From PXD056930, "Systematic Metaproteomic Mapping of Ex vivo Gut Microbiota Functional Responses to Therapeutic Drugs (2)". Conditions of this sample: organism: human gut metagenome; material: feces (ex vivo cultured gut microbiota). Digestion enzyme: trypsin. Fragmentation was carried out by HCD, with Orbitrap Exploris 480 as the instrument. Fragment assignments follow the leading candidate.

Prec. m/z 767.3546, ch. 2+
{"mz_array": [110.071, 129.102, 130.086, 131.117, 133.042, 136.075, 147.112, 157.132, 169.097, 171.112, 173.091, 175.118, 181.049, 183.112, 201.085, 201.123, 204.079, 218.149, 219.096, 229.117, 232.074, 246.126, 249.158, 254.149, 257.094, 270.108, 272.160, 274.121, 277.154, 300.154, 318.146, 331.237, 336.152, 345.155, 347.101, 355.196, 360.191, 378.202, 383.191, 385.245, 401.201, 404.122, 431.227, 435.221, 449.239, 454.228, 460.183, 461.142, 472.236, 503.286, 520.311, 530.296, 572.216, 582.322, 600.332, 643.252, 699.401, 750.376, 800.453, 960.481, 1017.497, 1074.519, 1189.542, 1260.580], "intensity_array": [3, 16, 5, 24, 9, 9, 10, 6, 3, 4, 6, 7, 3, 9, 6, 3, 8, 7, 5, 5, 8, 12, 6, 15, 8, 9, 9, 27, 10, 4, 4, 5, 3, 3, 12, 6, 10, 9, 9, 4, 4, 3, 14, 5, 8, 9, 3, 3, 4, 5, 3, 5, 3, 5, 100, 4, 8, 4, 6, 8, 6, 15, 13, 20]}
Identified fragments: y1 at 147.11, y2 at 218.15, y3 at 331.24, y5 at 503.29, y6 at 600.33, y7 at 699.40, y8 at 800.45, y9 at 960.48, y10 at 1017.50, y11 at 1074.52, y12 at 1189.54, y13 at 1260.58, b2 at 274.12, b3 at 345.16, b4 at 460.18, y1-H2O at 129.10, y1-NH3 at 130.09, y2-NH3 at 201.12, y6-H2O at 582.32, a2 at 246.13, internal-C[Carbamidomethyl]A-CO at 204.08, internal-DI at 229.12, internal-C[Carbamidomethyl]A at 232.07, internal-VPG at 254.15, internal-PGD at 270.11, internal-DIA at 300.15, internal-C[Carbamidomethyl]AD at 347.10, internal-TVPG at 355.20, internal-PGDI at 383.19, internal-C[Carbamidomethyl]ADG at 404.12, internal-PGDIA at 454.23, imm. C(cam) at 133.04
Best match: IC[Carbamidomethyl]ADGGC[Carbamidomethyl]TVPGDIAK
Match probability: 99%
Not ruled out: n/a
Modifications: carbamidomethylation on C2 and carbamidomethylation on C7
Chemical formula: C62H104N18O23S2
Precursor mass error: -1.1 ppm
Intensity explained: 64%
Bond coverage: 12 of 14
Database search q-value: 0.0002
Measured neutral mass: 1532.695 Da
Order taken from the database: I1-C2, G11-D12